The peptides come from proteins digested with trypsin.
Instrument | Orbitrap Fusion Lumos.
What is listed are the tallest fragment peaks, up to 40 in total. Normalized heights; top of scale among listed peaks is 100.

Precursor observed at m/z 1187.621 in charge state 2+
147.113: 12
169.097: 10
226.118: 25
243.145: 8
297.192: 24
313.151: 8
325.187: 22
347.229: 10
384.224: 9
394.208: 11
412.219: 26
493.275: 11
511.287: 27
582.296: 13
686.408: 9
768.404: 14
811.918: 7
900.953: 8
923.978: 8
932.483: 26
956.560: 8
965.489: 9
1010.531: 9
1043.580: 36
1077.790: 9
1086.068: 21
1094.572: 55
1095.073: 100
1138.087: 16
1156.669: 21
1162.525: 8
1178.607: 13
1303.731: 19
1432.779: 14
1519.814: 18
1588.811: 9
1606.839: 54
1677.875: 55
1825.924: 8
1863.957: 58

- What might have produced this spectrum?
  1) VSPAGVWASSEFLSNRPIESIK - 0.99

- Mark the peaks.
  147.113: y1
169.097: b2-H2O
226.118: int. PAG
313.151: int. SPAG
325.187: int. PAGV
347.229: y3
384.224: a5
394.208: b5-H2O
412.219: b5
493.275: b6-H2O
511.287: b6
686.408: y6
768.404: b8
923.978: y16-NH3^2
932.483: y16^2
956.560: y8
1010.531: y18^2
1043.580: y9
1086.068: y20-NH3^2
1094.572: y20^2
1095.073: y20^2+i
1138.087: y21^2
1156.669: y10
1178.607: prec-H2O^2
1303.731: y11
1432.779: y12
1519.814: y13
1606.839: y14
1677.875: y15
1863.957: y16

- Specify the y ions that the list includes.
  y1, y3, y6, y8, y9, y10, y11, y12, y13, y14, y15, y16, y18, y20 and y21.

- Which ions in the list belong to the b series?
  b5, b6 and b8.